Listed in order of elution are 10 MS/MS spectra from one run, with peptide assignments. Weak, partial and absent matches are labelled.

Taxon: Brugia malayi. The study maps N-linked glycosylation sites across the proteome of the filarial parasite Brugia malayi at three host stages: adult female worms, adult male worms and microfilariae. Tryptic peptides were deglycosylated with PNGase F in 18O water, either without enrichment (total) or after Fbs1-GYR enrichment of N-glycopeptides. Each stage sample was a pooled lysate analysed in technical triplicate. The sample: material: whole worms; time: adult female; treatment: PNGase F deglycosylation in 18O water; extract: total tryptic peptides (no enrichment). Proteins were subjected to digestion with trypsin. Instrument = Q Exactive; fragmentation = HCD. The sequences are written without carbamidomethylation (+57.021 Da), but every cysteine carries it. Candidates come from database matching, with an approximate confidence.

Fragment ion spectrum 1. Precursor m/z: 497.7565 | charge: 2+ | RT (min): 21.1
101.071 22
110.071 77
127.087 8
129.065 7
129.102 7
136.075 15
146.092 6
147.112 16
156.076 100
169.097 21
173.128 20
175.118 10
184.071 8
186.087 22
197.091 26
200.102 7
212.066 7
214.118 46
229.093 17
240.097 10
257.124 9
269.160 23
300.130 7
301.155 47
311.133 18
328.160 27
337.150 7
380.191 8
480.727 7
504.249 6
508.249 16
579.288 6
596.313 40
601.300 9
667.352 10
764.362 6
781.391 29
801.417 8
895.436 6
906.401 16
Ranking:
1. VNNAAQQLH (prob. 0.99)
Peak labels:
imm. Q 101.071
imm. H 110.071
y1 156.076
internal NA 186.087
b2-NH3 197.091
internal AQ 200.102
b2 214.118
internal NN 229.093
internal QQ 257.124
y2 269.160
internal NNA 300.130
b3-NH3 311.133
b3 328.160
y3-NH3 380.191
y4-NH3 508.249
y5-NH3 579.288
y5 596.313
y6 667.352
y7-NH3 764.362
y7 781.391
y8 895.436

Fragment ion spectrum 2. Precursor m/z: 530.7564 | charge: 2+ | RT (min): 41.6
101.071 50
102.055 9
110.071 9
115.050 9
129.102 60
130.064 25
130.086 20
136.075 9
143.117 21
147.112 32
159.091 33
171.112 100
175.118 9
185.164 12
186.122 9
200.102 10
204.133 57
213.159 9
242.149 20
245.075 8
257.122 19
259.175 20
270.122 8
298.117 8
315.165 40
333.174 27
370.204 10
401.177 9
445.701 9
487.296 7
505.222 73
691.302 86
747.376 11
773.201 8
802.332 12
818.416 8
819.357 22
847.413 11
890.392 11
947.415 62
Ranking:
1. LGAQWGDEGK (prob. 0.99)
Peak labels:
imm. Q 101.071
imm. E 102.055
y1-H2O 129.102
y1-NH3 130.086
a2 143.117
y1 147.112
imm. W 159.091
b2 171.112
y2-H2O 186.122
internal AQ 200.102
y2 204.133
b3 242.149
internal DE 245.075
internal GAQ 257.122
y3-H2O 315.165
y3 333.174
b4 370.204
y7-H2O²⁺ 401.177
y8²⁺ 445.701
y5 505.222
y6 691.302
y7-NH3 802.332
y7 819.357
y8 890.392
y9 947.415

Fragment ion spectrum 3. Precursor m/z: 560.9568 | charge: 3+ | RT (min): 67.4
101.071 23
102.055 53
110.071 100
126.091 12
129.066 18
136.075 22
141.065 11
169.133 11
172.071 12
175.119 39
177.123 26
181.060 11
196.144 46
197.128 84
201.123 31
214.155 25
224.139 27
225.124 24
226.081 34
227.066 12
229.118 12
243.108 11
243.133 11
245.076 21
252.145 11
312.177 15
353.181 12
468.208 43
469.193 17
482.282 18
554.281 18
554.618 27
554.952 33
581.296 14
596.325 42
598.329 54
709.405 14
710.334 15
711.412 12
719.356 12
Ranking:
1. QLEDLENQINGLHR via the M+2 peak (prob. 0.90)
Peak labels:
a1 101.071
imm. E 102.055
imm. H 110.071
internal NG 172.071
y1 175.119
internal DL-CO 201.123
a2 214.155
b2-H2O 224.139
b2-NH3 225.124
internal ED-H2O 227.066
internal DL 229.118
internal NQ 243.108
internal LE 243.133
internal ED 245.076
y2 312.177
b3-H2O 353.181
b4-H2O 468.208
b4-NH3 469.193
y4 482.282
precursor-H2O³⁺ 554.281
precursor-H2O³⁺ iso1 554.618
precursor-H2O³⁺ iso2 554.952
b5-H2O 581.296
y5 596.325
y6 709.405
b6-H2O 710.334
y12²⁺ 719.356

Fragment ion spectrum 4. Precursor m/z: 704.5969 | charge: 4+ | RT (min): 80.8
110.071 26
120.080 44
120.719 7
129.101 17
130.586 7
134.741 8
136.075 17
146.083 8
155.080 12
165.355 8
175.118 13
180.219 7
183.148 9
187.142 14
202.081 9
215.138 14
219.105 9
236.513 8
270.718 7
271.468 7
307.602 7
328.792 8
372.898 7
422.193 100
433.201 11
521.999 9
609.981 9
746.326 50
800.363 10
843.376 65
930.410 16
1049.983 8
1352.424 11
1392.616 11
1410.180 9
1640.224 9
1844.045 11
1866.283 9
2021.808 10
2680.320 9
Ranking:
1. LTSNLVTSHIPGVSFDQSSPPTDEER via the M+2 peak (prob. 0.60)
2. something else (prob. 0.40)
Peak labels:
imm. H 110.071
imm. F 120.080
internal PG 155.080
y1 175.118
a2 187.142
internal SN 202.081
b2 215.138
y7²⁺ 422.193
y3 433.201
y6 746.326
y7 843.376
y8 930.410

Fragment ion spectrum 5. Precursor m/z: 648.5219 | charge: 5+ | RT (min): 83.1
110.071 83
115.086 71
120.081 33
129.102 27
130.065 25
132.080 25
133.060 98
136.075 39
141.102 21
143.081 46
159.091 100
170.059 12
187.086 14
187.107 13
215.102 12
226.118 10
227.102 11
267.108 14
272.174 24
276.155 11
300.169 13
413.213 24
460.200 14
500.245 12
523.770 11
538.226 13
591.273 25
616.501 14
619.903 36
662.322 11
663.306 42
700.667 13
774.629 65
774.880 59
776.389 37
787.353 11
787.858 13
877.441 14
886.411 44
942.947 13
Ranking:
1. AAWNKPELEVDVLPTHDSDELTLYSHEK via the M+2 peak (prob. 0.90)
Peak labels:
imm. H 110.071
a2 115.086
y1-H2O 129.102
imm. Y 136.075
b2 143.081
imm. W 159.091
internal VD-CO 187.107
internal VD 215.102
internal PE 227.102
internal HE 267.108
y2 276.155
y3 413.213
y4 500.245
internal PTHDS 538.226
y15³⁺ 591.273
y5 663.306
y6 776.389
y13²⁺ 787.353
y13²⁺ iso1 787.858
y7 877.441
y15²⁺ 886.411
y16²⁺ 942.947

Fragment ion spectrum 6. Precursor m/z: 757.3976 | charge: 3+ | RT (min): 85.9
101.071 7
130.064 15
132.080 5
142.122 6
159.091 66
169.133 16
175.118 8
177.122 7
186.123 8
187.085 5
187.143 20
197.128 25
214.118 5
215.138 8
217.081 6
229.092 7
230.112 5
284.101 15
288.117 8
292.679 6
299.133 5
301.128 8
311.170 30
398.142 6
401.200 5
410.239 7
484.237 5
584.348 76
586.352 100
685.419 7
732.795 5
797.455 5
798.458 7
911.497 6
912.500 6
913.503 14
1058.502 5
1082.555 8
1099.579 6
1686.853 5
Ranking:
1. LTADTQSVQGGIWNNVPVNVR via the M+2 peak (prob. 0.90)
Peak labels:
imm. Q 101.071
imm. W 159.091
y1 175.118
internal NV-CO 186.123
a2 187.143
b2-H2O 197.128
internal NV 214.118
b2 215.138
internal DT 217.081
internal NN 229.092
internal TQ 230.112
internal TAD 288.117
y5²⁺ 292.679
internal WN 301.128
internal NVP 311.170
b4 401.200
internal NVPV 410.239
b5-H2O 484.237
y5 584.348
y7 797.455
y7 iso1 798.458
y8 911.497
y8 iso1 912.500
y8 iso2 913.503
b11 1058.502

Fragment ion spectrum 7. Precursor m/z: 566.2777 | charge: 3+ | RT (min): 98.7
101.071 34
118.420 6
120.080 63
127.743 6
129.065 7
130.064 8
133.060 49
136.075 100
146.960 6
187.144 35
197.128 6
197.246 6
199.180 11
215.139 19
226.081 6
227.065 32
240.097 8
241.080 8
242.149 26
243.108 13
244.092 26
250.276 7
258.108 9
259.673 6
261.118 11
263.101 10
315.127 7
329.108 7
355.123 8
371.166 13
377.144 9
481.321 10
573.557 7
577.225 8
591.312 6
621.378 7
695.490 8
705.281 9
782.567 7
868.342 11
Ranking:
1. FDNAEQYLITLQQN (prob. 0.99)
Peak labels:
imm. Q 101.071
imm. F 120.080
y1 133.060
imm. Y 136.075
internal IT-CO 187.144
internal IT-H2O 197.128
internal IT 215.139
internal EQ-H2O 240.097
internal LQ 242.149
y2-H2O 243.108
y2-NH3 244.092
internal EQ 258.108
y2 261.118
b2 263.101
internal NAE 315.127
y3-H2O 371.166
b3 377.144
b5 577.225
b6 705.281
b7 868.342

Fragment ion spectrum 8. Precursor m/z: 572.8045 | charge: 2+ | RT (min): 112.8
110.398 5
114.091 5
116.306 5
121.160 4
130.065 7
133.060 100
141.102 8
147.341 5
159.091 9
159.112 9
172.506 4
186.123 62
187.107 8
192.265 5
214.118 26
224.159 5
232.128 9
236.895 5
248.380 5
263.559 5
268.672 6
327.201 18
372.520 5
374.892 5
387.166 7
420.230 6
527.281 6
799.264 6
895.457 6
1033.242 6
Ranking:
1. NVLAEWLSVN (prob. 0.99)
Peak labels:
y1 133.060
imm. W 159.091
internal SV-CO 159.112
a2 186.123
internal SV 187.107
b2 214.118
y2 232.128
b3 327.201
internal AEW 387.166
b5 527.281
b8-H2O 895.457

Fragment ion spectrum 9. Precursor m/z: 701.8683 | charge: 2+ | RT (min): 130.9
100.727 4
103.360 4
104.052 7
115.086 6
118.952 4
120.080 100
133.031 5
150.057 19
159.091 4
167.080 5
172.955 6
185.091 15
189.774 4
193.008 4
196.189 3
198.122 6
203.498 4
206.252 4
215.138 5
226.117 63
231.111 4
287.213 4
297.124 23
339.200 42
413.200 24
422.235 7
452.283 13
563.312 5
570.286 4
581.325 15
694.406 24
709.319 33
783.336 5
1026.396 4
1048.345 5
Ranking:
1. ELPQLLPSVEFM (prob. 0.80)
2. something else (prob. 0.20)
Peak labels:
imm. M 104.052
imm. F 120.080
y1 150.057
internal PS-H2O 167.080
internal PS 185.091
internal PQ-CO 198.122
a2 215.138
internal PQ 226.117
y2 297.124
internal LPQ 339.200
internal PSVE 413.200
internal LPQL 452.283
b5-H2O 563.312
b5 581.325
b6 694.406
y6 709.319

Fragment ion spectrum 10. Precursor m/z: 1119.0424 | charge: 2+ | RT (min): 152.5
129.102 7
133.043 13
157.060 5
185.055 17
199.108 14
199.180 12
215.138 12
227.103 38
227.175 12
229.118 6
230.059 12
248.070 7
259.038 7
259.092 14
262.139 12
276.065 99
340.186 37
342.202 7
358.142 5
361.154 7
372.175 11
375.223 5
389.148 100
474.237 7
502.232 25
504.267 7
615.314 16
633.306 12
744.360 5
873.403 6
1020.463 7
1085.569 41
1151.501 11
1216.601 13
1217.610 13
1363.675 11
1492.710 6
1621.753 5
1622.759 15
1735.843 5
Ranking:
1. CDLLLEEFMPELIEELDK via the M+1 peak (prob. 0.99)
Peak labels:
y1-H2O 129.102
a1 133.043
internal PE-CO 199.108
internal LL-CO 199.180
internal PE 227.103
internal LL 227.175
internal DL 229.118
a2 248.070
internal EE 259.092
y2 262.139
b2 276.065
internal PEL 340.186
internal DLL 342.202
internal MPE 358.142
a3 361.154
internal LEE 372.175
y3 375.223
b3 389.148
a4 474.237
b4 502.232
y4 504.267
b5 615.314
y5 633.306
b6 744.360
b7 873.403
b8 1020.463
y9 1085.569
b9 1151.501
y10 1216.601
y10 iso1 1217.610
y11 1363.675
y12 1492.710
y13 1621.753
y13 iso1 1622.759